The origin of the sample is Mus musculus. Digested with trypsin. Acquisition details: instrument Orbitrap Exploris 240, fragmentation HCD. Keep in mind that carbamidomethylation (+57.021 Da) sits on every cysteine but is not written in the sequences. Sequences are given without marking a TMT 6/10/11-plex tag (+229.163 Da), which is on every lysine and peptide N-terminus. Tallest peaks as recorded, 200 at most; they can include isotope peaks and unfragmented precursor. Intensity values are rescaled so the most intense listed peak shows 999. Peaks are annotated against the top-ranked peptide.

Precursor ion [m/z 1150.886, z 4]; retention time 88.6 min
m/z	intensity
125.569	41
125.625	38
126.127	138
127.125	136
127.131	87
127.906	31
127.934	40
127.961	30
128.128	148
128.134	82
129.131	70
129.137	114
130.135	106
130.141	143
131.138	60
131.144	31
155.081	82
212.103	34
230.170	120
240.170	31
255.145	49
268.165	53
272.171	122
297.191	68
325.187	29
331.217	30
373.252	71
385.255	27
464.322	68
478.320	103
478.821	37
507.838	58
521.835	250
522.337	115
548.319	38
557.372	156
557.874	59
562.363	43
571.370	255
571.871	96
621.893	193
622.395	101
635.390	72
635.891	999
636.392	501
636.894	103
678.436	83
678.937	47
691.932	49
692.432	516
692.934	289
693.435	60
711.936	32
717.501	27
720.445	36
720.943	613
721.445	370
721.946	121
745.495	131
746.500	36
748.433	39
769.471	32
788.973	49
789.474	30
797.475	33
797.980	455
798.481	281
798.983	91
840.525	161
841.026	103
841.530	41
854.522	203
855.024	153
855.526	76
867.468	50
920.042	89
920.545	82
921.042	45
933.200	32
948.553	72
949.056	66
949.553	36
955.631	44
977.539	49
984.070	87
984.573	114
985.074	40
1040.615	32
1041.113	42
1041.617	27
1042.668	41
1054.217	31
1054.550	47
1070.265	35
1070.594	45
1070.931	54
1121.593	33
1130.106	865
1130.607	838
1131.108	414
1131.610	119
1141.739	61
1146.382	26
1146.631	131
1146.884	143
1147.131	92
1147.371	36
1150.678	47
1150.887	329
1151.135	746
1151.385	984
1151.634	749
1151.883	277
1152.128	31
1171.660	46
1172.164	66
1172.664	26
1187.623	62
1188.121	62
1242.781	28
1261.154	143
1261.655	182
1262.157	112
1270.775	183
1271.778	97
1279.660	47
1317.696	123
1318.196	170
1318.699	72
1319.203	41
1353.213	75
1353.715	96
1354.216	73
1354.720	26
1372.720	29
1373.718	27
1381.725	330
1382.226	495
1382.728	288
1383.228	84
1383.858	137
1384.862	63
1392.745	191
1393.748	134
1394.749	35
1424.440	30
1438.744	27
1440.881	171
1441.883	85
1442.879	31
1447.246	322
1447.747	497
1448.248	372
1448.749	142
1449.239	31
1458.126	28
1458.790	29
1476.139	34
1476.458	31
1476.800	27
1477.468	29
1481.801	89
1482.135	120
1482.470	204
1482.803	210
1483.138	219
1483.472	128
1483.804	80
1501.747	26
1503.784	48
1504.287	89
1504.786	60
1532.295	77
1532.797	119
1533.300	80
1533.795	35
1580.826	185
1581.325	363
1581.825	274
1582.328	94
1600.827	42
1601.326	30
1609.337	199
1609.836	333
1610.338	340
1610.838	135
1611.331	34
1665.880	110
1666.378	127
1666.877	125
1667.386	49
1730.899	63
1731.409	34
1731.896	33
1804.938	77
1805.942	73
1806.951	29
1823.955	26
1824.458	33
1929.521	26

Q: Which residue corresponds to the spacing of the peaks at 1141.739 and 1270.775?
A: That is a gap of 129.036, so it matches glutamate (E) (residue mass 129.043).

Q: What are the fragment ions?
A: 635.89 = b8++ | 1151.39 = p++++ M+2 | 1130.11 = y20++ | 1130.61 = y20++ M+1 | 1151.63 = p++++ M+3 | 1151.14 = p++++ M+1 | 720.94 = b10++ | 692.43 = b9++ | 636.39 = b8++ M+1 | 1447.75 = y26++ M+1 | 1382.23 = y25++ M+1 | 797.98 = b12++ | 1131.11 = y20++ M+2 | 1448.25 = y26++ M+2 | 721.45 = b10++ M+1 | 1581.33 = y29++ M+1 | 1610.34 = y30++ M+2 | 1609.84 = y30++ M+1 | 1381.73 = y25++ | 1150.89 = p++++ | 1447.25 = y26++ | 692.93 = b9++ M+1 | 1382.73 = y25++ M+2 | 798.48 = b12++ M+1 | 1581.83 = y29++ M+2 | 571.37 = b7++ | 521.84 = b6++ | 854.52 = b13++ | 1609.34 = y30++ | 1392.75 = y12 | 1580.83 = y29++ | 1270.78 = b8 | 1261.66 = y22++ M+1 | 1440.88 = b10 | 1318.20 = y23++ M+1 | 855.02 = b13++ M+1 | 128.13 = tag reporter | 130.14 = tag reporter | 1146.88 = p-NH3++++ M+1 | 1261.15 = y22++ | 1448.75 = y26++ M+3 | 126.13 = tag reporter | 1383.86 = b9 | 127.13 = tag reporter | 1610.84 = y30++ M+3 | 1393.75 = y12 M+1 | 745.50 = b3 | 1146.63 = p-NH3++++ | 1666.38 = y31++ M+1 | 1666.88 = y31++ M+2 | 1317.70 = y23++ | 272.17 = y2 | 721.95 = b10++ M+2 | 230.17 = intact tag | 1532.80 = y28++ M+1 | 1131.61 = y20++ M+3 | 522.34 = b6++ M+1 | 984.57 = b16++ M+1 | 129.14 = tag reporter | 1262.16 = y22++ M+2 | 1665.88 = y31++ | 130.14 = tag reporter | 636.89 = b8++ M+2 | 478.32 = b5++ | 1271.78 = b8 M+1 | 571.87 = b7++ M+1 | 1353.72 = y24++ M+1 | 1582.33 = y29++ M+3 | 1147.13 = p-NH3++++ M+2 | 798.98 = b12++ M+2 | 1504.29 = y27++ M+1 | 920.04 = b14++ | 127.13 = tag reporter | 984.07 = b16++ | 1441.88 = b10 M+1 | 1383.23 = y25++ M+3 | 155.08 = int(GP) | 128.13 = tag reporter | 920.55 = b14++ M+1 | 1533.30 = y28++ M+2 | 1804.94 = y16 | 1532.30 = y28++ | 855.53 = b13++ M+2 | 1353.21 = y24++ | 1354.22 = y24++ M+2 | 1805.94 = y16 M+1 | 1318.70 = y23++ M+2 | 948.55 = b15++ | 373.25 = b3++ | 129.13 = tag reporter | 1172.16 = b19++ M+1 | 949.06 = b15++ M+1 | 1384.86 = b9 M+1 | 1187.62 = y21++ | 1188.12 = y21++ M+1 | 1141.74 = b7 | 131.14 = tag reporter | 693.44 = b9++ M+2 | 1504.79 = y27++ M+2 | 1070.93 = b27+++ M+2 | 268.17 = int(LGP) | 788.97 = b12-H2O++ | 255.15 = y2-NH3 | 977.54 = y8 | 1667.39 = y31++ M+3 | 1503.78 = y27++ | 1279.66 = y11 | 1054.55 = y29+++ M+1 | 1171.66 = b19++ | 1070.59 = b27+++ M+1 | 921.04 = b14++ M+2 | 955.63 = b5 | 562.36 = b7-H2O++ | 1600.83 = y30-NH3++ | 1041.11 = b17++ M+1 | 1042.67 = b6 | 1319.20 = y23++ M+3 | 985.07 = b16++ M+2 | 748.43 = y6 | 548.32 = y4 | 478.82 = b5++ M+1 | 1147.37 = p-NH3++++ M+3 | 949.55 = b15++ M+2 | 746.50 = b3 M+1 | 1070.27 = b27+++ | 1394.75 = y12 M+2 | 1533.80 = y28++ M+3 | 212.10 = int(GPG) | 1476.14 = b38+++ | 1121.59 = y20-NH3++ | 1040.62 = b17++ | 711.94 = b10-H2O++ | 769.47 = b11++ | 131.14 = tag reporter | 1054.22 = y29+++ | 1442.88 = b10 M+2 | 789.47 = b12-H2O++ M+1 | 1601.33 = y30-NH3++ M+1 | 331.22 = b1 | 325.19 = int(LGPG) | 1372.72 = y25-H2O++ | 1806.95 = y16 M+2 | 1242.78 = a8 | 1041.62 = b17++ M+2 | 717.50 = a3 | 385.26 = y3 | 1438.74 = y26-NH3++ | 1172.66 = b19++ M+2 | 1354.72 = y24++ M+3 | 1146.38 = p-H2O++++

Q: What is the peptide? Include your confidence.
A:
- TGKPLSVELGPGIMGAIFDGIQRPLSDISSQTQSIYIPR - 99%